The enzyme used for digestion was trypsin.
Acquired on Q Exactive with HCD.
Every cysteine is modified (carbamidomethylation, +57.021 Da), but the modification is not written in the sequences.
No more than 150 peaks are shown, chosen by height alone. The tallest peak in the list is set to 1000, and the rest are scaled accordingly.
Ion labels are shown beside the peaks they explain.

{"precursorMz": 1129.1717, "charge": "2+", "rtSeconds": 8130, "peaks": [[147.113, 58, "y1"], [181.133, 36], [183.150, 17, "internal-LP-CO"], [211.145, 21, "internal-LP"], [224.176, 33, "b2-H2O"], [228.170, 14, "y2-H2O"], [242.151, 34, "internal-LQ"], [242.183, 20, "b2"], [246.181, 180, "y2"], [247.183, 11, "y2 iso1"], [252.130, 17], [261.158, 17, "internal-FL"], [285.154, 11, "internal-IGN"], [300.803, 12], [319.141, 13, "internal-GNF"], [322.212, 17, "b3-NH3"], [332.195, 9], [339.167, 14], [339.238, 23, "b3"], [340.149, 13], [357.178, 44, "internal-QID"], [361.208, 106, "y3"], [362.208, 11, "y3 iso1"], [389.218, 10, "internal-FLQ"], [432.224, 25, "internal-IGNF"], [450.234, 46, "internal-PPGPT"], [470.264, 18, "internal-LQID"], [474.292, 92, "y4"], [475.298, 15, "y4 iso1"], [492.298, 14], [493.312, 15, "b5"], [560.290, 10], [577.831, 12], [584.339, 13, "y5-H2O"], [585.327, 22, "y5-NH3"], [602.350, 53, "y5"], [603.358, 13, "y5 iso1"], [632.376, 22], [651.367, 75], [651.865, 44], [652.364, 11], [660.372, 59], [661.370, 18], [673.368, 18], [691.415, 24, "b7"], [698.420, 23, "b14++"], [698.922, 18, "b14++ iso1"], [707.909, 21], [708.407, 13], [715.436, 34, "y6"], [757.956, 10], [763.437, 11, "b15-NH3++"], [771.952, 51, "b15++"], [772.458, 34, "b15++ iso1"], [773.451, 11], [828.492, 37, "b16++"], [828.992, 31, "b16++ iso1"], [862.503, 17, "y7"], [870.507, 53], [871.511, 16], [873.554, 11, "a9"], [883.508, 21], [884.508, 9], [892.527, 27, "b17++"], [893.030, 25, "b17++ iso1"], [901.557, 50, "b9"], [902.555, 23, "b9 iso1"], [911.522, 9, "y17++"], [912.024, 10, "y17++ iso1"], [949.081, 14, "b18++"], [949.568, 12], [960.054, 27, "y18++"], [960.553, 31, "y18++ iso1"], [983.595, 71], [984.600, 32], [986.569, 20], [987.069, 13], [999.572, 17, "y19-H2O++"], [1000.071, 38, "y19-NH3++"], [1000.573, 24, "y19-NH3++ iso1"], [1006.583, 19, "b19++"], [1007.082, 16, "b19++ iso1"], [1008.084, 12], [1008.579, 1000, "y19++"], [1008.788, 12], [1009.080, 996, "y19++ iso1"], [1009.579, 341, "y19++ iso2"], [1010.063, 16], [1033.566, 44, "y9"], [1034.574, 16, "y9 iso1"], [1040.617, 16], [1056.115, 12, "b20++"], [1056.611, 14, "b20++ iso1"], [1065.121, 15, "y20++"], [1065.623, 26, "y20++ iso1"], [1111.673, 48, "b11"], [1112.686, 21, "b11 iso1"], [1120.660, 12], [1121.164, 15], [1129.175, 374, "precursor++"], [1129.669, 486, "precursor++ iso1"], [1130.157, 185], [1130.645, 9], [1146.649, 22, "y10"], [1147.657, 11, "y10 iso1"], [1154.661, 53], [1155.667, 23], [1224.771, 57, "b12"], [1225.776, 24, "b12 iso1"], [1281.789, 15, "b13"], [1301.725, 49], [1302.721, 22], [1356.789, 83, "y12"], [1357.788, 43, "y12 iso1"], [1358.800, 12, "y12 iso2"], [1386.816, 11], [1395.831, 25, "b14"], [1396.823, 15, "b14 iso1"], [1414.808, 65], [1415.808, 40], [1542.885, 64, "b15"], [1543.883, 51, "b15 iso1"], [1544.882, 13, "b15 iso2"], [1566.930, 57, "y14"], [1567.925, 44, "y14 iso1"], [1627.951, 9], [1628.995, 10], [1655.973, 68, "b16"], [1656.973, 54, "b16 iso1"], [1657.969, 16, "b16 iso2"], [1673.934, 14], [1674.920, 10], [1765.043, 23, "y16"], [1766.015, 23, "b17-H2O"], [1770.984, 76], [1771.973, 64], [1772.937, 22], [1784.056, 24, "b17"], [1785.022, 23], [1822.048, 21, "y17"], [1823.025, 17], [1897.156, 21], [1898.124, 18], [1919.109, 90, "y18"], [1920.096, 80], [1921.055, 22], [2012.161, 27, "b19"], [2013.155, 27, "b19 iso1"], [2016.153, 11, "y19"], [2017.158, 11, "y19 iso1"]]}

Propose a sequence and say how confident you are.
{"KLPPGPTPLPIIGNFLQIDVK": "very high, 99%"}

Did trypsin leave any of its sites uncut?
missed=1; after K1.

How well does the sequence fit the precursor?
Error +1.9 ppm vs. calculated m/z 1129.1696.

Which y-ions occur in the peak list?
y1, y2, y3, y4, y5, y6, y7, y9, y10, y12, y14, y16, y17, y18, y19 and y20.